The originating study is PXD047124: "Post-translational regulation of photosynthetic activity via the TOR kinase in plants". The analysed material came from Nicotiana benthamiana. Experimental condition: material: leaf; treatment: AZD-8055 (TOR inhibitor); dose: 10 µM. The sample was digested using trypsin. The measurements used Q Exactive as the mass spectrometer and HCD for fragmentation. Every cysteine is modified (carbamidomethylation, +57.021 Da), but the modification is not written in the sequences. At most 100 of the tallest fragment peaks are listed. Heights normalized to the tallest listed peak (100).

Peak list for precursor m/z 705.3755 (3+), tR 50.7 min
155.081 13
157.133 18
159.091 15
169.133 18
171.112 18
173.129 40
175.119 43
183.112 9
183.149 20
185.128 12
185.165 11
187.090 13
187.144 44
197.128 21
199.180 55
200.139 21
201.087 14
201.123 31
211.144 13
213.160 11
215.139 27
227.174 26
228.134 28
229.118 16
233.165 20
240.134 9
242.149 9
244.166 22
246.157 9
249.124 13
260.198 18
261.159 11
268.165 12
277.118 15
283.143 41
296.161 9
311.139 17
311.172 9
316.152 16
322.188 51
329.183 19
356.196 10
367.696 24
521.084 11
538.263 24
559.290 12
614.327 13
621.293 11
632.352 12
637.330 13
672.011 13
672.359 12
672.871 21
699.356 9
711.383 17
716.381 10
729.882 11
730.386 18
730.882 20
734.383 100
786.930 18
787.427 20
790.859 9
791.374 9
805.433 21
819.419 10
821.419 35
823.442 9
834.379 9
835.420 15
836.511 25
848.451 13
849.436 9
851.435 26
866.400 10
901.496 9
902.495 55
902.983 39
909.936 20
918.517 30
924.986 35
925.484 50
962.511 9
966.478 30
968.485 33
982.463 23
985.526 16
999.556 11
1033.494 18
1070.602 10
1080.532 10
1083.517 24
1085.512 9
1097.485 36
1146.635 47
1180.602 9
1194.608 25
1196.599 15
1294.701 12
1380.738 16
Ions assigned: -
ID: none found
Precursor neutral mass: 2113.105 Da